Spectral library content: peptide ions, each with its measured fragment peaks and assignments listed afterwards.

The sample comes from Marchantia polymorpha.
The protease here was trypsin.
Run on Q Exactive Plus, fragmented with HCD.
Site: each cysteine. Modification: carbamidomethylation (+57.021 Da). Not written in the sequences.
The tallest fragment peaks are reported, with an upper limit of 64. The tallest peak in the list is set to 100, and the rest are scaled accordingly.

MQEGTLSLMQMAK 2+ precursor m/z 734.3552
1319.637 : 11% y_12-NH3, 1208.598 : 73% y_11, 1192.590 : 7%, 1190.587 : 18% y_11-H2O, 1088.599 : 8%, 1087.587 : 5%, 1079.544 : 57%, 1061.523 : 4%
1022.537 : 13% y_9, 992.467 : 6%, 921.487 : 30% y_8, 877.440 : 7%, 808.402 : 48% y_7, 725.840 : 4% parent-NH3++, 725.353 : 6% parent-H2O++, 721.374 : 16% y_6
716.835 : 6%, 663.310 : 5%, 659.826 : 20% y_12-H2O++, 650.823 : 4%, 642.293 : 5% b_6-H2O, 608.851 : 11%, 608.284 : 21% y_5, 550.227 : 5%
544.802 : 13%, 544.298 : 7%, 543.799 : 6%, 477.247 : 14% y_4, 460.223 : 8% y_4-NH3, 459.235 : 5% y_4-H2O, 399.148 : 6%, 389.147 : 17% b_3
388.164 : 5%, 381.139 : 7%, 349.189 : 15% y_3, 315.129 : 4% internal QEG, 275.080 : 17%, 260.106 : 86% b_2, 258.108 : 12% internal QE, 258.053 : 5%
243.079 : 33% b_2-NH3, 241.081 : 4%, 240.097 : 4% internal QE-H2O, 232.111 : 7% a_2, 230.059 : 7%, 218.149 : 11% y_2, 213.159 : 6%, 212.102 : 5%
201.123 : 6% y_2-NH3, 200.138 : 5% y_2-H2O, 185.165 : 8%, 175.119 : 12%, 171.112 : 4%, 149.074 : 59%, 147.112 : 13% y_1, 143.117 : 8%
136.075 : 13%, 133.043 : 5%, 130.086 : 7% y_1-NH3, 129.102 : 25% y_1-H2O, 120.081 : 13%, 104.053 : 100% imm(M), 102.055 : 5% imm(E), 101.071 : 9% imm(Q)
Certainty: high, 99%

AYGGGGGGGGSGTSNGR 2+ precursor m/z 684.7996
1134.484 : 97% y_15, 1077.468 : 23% y_14, 1020.443 : 30% y_13, 963.424 : 34% y_12, 906.400 : 48% y_11, 849.378 : 46% y_10, 792.358 : 46% y_9, 735.337 : 28% y_8
678.314 : 24% y_7, 675.790 : 11% parent-H2O++, 666.289 : 15%, 654.272 : 22%, 649.275 : 21% y_16++, 640.286 : 10%, 636.278 : 7%, 624.254 : 11%
620.315 : 14%, 594.252 : 8%, 591.284 : 34% y_6, 580.266 : 13%, 567.747 : 36% y_15++, 559.237 : 13%, 558.742 : 27% y_15-H2O++, 539.231 : 12% y_14++
534.261 : 11% y_5, 530.231 : 7% y_14-H2O++, 510.722 : 9% y_13++, 502.197 : 6%, 501.720 : 5% y_13-H2O++, 482.214 : 8% y_12++, 473.209 : 6% y_12-H2O++, 444.697 : 5% y_11-H2O++
439.167 : 7%, 435.195 : 7%, 433.214 : 19% y_4, 429.088 : 8%, 382.147 : 12%, 378.175 : 7%, 361.149 : 8%, 359.028 : 11%
355.069 : 6%, 347.137 : 5%, 346.184 : 6% y_3, 343.135 : 7%, 335.134 : 6% internal YGGG, 325.125 : 8%, 300.129 : 6%, 292.128 : 13% b_3
286.113 : 11%, 278.114 : 6% internal YGG, 267.110 : 5%, 243.108 : 6%, 241.092 : 11%, 239.093 : 6%, 235.107 : 32% b_2, 232.140 : 13% y_2
229.093 : 12% internal GGGG, 207.112 : 100% a_2, 201.098 : 8%, 175.119 : 12% y_1, 172.071 : 7% internal NG, 147.112 : 8%, 136.076 : 57% imm(Y), 129.102 : 7%
Certainty: high, 99%

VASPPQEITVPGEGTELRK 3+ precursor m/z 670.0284
1653.846 : 4%, 1428.739 : 4%, 1299.708 : 4%, 1187.629 : 6%, 1186.646 : 13% y_11, 1085.576 : 6%, 986.523 : 95% y_9, 968.505 : 4% y_9-H2O
923.479 : 3% b_9, 919.993 : 8%, 919.478 : 10% y_17++, 905.468 : 5% b_9-H2O, 889.472 : 22% y_8, 875.968 : 54% y_16++, 858.418 : 8%, 852.445 : 7%
834.425 : 5%, 832.443 : 7% y_7, 827.442 : 30% y_15++, 811.917 : 4%, 778.907 : 5%, 765.411 : 20%, 753.374 : 4%, 747.399 : 7%
737.424 : 3%, 735.361 : 6%, 703.410 : 18% y_6, 668.359 : 4% internal PQEITV, 666.342 : 11% internal PPQEIT, 652.331 : 6%, 650.350 : 7%, 648.333 : 12%
646.387 : 4% y_5, 584.313 : 41% y_16+++, 578.307 : 4%, 565.297 : 13% internal PPQEI, 552.298 : 8%, 551.962 : 5%, 545.340 : 3% y_4, 543.299 : 4% y_10++
539.240 : 4%, 493.765 : 100% y_9++, 484.760 : 12% y_9-H2O++, 468.244 : 6% internal PQEI, 452.212 : 10% internal PPQE, 429.718 : 4%, 416.296 : 9% y_3, 407.723 : 3% y_7-H2O++
355.159 : 11% internal PQE, 352.206 : 5% y_6++, 323.170 : 5% internal PPQ, 284.123 : 10% internal PGE, 264.133 : 5%, 258.144 : 14% b_3, 256.128 : 4% internal ASP, 226.118 : 7% internal PQ
185.092 : 12% internal SP, 171.112 : 39% b_2, 159.076 : 4% internal AS, 157.097 : 21% internal SP-CO, 155.081 : 7% internal PG, 143.118 : 24% a_2, 139.086 : 3%, 109.614 : 5%
Certainty: high, 99%